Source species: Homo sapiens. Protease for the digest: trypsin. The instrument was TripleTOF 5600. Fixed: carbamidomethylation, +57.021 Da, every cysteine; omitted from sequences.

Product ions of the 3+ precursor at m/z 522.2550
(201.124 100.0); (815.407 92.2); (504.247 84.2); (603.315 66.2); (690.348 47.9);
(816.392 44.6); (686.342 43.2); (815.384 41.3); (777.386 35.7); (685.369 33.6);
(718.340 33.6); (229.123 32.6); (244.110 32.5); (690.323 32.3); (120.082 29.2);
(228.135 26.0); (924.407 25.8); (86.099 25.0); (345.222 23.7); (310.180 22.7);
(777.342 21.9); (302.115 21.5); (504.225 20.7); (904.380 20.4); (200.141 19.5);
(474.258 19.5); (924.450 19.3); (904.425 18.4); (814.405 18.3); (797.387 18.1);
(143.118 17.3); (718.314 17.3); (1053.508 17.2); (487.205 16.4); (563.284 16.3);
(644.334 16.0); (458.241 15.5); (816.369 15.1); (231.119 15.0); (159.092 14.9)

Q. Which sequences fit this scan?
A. GLGWVQFSSEEGLR
ID confidence: very high
Not ruled out: none

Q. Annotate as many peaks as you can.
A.
603.315 → y5
690.348 → y6
777.386 → y7
229.123 → y4-NH3^2+
120.082 → immonium F
228.135 → b3
86.099 → immonium L/I
345.222 → y3
200.141 → a3
474.258 → y4
924.450 → y8
143.118 → a2
159.092 → immonium W

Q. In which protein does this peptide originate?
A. SRA stem-loop-interacting RNA-binding protein, mitochondrial (SLIRP, Q9GZT3), residues 61 to 74.

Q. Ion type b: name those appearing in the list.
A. b3.

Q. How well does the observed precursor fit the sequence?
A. Calc. m/z 522.2633, error -15.9 ppm.